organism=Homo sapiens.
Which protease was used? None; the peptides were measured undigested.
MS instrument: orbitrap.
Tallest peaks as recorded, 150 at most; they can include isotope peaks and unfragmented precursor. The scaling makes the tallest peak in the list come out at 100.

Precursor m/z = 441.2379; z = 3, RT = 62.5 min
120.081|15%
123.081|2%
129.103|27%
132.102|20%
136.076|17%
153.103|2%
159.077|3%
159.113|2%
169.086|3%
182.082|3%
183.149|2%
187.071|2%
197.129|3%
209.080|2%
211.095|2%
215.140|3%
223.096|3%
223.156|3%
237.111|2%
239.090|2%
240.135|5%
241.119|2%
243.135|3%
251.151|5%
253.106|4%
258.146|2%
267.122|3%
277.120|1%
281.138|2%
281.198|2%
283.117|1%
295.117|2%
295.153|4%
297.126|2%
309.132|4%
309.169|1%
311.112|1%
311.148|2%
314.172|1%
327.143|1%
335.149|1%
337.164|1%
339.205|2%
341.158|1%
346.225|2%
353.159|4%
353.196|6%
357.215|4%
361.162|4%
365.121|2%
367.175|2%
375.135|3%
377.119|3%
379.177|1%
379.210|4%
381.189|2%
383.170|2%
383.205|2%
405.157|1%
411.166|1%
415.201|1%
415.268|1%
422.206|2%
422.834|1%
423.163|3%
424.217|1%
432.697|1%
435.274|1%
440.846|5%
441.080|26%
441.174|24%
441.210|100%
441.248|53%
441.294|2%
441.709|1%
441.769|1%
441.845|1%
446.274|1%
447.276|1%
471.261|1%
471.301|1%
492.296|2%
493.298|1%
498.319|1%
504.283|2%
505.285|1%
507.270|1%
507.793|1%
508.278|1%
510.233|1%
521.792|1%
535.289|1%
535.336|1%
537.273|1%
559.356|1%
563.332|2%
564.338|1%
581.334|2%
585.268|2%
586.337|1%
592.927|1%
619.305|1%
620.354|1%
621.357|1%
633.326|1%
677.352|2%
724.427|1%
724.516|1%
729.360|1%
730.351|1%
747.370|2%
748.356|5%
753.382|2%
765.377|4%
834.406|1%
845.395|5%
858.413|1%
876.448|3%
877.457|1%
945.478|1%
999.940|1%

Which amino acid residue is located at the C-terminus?
The residue is leucine or isoleucine (L/I).

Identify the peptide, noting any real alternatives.
1. KEVFEDKQSVL (0.99)

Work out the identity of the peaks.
{"132.102": "y1 +L", "258.146": "b2 +KE", "357.215": "b3 +V", "504.283": "b4 +F", "633.326": "b5 +E", "748.356": "b6 +D", "876.448": "b7 +K", "240.135": "b2-H2O", "241.119": "b2-NH3", "339.205": "b3-H2O", "537.273": "b9-H2O 2+", "120.081": "immonium F", "505.285": "b4 isotope", "877.457": "b7 isotope"}